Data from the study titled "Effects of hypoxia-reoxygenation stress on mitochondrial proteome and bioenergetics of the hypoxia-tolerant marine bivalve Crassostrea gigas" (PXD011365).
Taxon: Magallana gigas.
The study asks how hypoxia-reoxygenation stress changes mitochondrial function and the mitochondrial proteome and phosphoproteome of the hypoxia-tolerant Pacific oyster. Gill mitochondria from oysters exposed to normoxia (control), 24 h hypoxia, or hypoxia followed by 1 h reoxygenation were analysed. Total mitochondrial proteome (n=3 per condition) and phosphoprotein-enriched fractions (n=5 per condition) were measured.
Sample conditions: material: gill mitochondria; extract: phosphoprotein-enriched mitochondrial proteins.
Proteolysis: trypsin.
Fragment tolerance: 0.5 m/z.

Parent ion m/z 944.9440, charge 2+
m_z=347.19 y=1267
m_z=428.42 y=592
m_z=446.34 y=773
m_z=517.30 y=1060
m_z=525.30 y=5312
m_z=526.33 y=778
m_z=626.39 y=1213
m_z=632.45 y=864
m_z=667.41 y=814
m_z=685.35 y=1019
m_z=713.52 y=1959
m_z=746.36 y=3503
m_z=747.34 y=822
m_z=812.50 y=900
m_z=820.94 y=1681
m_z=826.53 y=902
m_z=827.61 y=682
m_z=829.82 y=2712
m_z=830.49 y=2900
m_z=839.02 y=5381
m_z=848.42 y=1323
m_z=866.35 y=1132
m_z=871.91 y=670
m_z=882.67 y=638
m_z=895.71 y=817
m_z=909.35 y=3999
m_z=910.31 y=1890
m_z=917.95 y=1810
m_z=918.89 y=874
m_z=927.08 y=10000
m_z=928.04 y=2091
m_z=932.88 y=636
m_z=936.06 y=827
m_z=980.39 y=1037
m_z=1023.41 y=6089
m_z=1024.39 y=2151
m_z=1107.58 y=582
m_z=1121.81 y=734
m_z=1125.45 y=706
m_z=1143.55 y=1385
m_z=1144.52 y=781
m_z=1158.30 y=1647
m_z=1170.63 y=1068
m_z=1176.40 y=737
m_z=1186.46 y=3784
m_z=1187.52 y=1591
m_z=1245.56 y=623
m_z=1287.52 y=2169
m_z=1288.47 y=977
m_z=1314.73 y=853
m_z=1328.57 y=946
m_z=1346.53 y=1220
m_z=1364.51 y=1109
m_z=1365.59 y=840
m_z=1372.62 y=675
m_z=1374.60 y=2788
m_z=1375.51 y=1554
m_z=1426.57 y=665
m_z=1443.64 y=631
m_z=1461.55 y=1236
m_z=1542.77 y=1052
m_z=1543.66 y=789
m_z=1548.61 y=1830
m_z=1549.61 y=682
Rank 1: LVQSSSTYNYNDAVDGR
Probability: 90%
Also possible: none
Molecular formula: C79H121N23O31; Matched intensity: 52%; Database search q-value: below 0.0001; Residues whose order the peaks leave open: L1-V2, N11-D12, D15-R17
Assignments: 347.19 is y3, 517.30 is y5, 746.36 is y7, 909.35 is y8, 1023.41 is y9, 1186.46 is y10, 1287.52 is y11, 1374.60 is y12, 1461.55 is y13, 1548.61 is y14, 839.02 is y15++, 866.35 is b8, 980.39 is b9, 1143.55 is b10, 1372.62 is b12, 1443.64 is b13, 1542.77 is b14, 685.35 is b7-H2O, 848.42 is b8-H2O, 1125.45 is b10-H2O, 1426.57 is b13-NH3, 936.06 is precursor-H2O++, 747.34 is y7 isotope, 910.31 is y8 isotope, 1024.39 is y9 isotope, 1144.52 is b10 isotope, 1187.52 is y10 isotope, 1288.47 is y11 isotope, 1375.51 is y12 isotope, 1543.66 is b14 isotope, 1549.61 is y14 isotope